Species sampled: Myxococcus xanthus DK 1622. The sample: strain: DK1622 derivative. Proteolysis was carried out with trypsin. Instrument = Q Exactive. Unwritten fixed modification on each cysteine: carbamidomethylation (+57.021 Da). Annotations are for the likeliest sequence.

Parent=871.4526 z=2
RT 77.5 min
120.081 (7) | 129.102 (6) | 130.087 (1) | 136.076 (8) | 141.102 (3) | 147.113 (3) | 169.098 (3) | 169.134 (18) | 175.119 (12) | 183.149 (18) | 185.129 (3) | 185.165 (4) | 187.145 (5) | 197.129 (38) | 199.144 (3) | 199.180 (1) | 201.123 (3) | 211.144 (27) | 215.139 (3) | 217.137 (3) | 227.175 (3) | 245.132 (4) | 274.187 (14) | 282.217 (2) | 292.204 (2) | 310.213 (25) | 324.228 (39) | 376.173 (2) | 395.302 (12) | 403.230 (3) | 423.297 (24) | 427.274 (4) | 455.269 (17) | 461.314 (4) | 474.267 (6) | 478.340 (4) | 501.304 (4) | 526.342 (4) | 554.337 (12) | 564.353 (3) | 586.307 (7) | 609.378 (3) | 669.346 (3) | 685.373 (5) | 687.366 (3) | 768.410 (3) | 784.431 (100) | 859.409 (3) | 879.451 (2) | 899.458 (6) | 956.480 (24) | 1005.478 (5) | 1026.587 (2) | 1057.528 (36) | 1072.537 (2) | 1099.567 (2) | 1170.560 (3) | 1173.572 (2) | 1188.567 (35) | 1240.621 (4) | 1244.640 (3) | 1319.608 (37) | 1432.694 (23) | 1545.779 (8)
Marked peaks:
* 175.119 = y1
* 274.187 = y2
* 403.230 = y3
* 474.267 = y4
* 784.431 = y7
* 899.458 = y8
* 956.480 = y9
* 1057.528 = y10
* 1188.567 = y11
* 1319.608 = y12
* 1432.694 = y13
* 1545.779 = y14
* 197.129 = b2
* 310.213 = b3
* 423.297 = b4
* 554.337 = b5
* 685.373 = b6
* 1170.560 = y11-H2O
* 292.204 = b3-H2O
* 768.410 = b7-H2O
* 169.134 = a2
* 282.217 = a3
* 395.302 = a4
* 526.342 = a5
* 183.149 = PI-CO internal
* 199.180 = IL-CO internal
* 211.144 = PI internal
* 217.137 = LM-CO internal
* 227.175 = IL internal
* 245.132 = LM internal
* 324.228 = PIL internal
* 376.173 = LMM internal
* 455.269 = PILM internal
* 586.307 = PILMM internal
Putative peptide: VPILMMTGDPNVAEVR
Match probability: 99%
PTMs: none
Formula: C75H128N20O23S2
Precursor error: +0.2 ppm
Bond coverage: 12 of 15
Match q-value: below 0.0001
Taxon: Myxococcus xanthus
Order not shown by the fragments: V1-P2, P10-V12